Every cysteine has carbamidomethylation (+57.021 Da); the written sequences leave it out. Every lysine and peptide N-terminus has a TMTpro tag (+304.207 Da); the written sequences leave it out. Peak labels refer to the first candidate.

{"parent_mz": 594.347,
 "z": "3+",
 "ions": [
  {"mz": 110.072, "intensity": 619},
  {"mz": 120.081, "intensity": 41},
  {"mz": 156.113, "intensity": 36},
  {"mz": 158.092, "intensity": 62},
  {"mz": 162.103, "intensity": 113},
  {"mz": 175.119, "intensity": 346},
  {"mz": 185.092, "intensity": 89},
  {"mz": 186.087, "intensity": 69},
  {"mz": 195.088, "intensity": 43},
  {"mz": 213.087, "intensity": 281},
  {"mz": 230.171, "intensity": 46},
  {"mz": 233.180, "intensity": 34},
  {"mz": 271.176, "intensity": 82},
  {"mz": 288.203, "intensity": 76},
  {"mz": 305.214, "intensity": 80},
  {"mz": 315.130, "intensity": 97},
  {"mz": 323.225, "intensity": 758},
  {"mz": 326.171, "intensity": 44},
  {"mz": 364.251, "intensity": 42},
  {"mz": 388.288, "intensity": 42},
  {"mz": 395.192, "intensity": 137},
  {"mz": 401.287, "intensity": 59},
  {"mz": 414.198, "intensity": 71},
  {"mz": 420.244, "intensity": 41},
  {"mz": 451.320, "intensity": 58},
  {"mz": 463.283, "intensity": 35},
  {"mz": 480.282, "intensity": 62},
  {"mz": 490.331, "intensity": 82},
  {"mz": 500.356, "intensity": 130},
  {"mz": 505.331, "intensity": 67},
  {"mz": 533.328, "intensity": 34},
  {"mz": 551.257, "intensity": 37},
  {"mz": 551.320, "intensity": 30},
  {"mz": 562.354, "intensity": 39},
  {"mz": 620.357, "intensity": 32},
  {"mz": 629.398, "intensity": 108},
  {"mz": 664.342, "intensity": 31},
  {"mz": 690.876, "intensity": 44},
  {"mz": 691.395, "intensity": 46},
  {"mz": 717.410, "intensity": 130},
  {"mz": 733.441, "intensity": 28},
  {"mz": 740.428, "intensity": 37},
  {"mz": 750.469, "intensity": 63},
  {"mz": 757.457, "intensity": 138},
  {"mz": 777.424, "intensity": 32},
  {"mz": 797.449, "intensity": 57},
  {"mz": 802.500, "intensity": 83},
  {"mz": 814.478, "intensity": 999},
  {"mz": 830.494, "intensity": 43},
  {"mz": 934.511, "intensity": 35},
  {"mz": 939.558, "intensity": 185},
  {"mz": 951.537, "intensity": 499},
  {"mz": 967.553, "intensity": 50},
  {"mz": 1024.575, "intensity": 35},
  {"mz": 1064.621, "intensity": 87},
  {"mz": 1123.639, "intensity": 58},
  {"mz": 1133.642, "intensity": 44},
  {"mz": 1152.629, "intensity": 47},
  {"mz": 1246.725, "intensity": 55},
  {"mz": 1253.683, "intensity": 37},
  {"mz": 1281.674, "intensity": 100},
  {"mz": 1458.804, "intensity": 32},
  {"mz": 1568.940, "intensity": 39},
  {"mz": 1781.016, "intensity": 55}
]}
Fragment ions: {"175.119": "y1 +R", "288.203": "y2 +I", "401.287": "y3 +I", "500.356": "y4 +V", "629.398": "y5 +E", "757.457": "y6 +Q", "814.478": "y7 +G", "951.537": "y8 +H", "1064.621": "y9 +L", "717.410": "b4", "830.494": "b5 +L", "967.553": "b6 +H", "1024.575": "b7 +G", "1152.629": "b8 +Q", "1281.674": "b9 +E", "690.876": "b10 2+ +V", "158.092": "y1-NH3", "271.176": "y2-NH3", "740.428": "y6-NH3", "797.449": "y7-NH3", "934.511": "y8-NH3", "1133.642": "y10-H2O", "1246.725": "y11-H2O", "802.500": "a5", "939.558": "a6", "1253.683": "a9", "1781.016": "precursor", "186.087": "internal-GQ", "195.088": "internal-HG", "315.130": "internal-GQE", "414.198": "internal-GQEV", "110.072": "H immonium", "305.214": "tag ion"}
Best match: PDLSLHGQEVIIR (confidence 99%)
Chemical formula: C73[13C]7H134N20[15N]2O23 | Intensity explained: 65% | Bond coverage: 9 of 12 | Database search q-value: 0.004 | Measured neutral mass: 1780.019 Da | Residues whose order the peaks leave open: P1-S4

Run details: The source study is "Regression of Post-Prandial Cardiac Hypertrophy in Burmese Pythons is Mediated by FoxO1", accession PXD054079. The sample was sourced from Python bivittatus. Experimental condition: material: heart ventricle tissue; mixed: pooled feeding timepoints (TMT multiplex). The proteins had been digested by trypsin. MS used: Q Exactive HF-X. Fragment m/z values are singly charged equivalents where a charge could be assigned, and as recorded otherwise.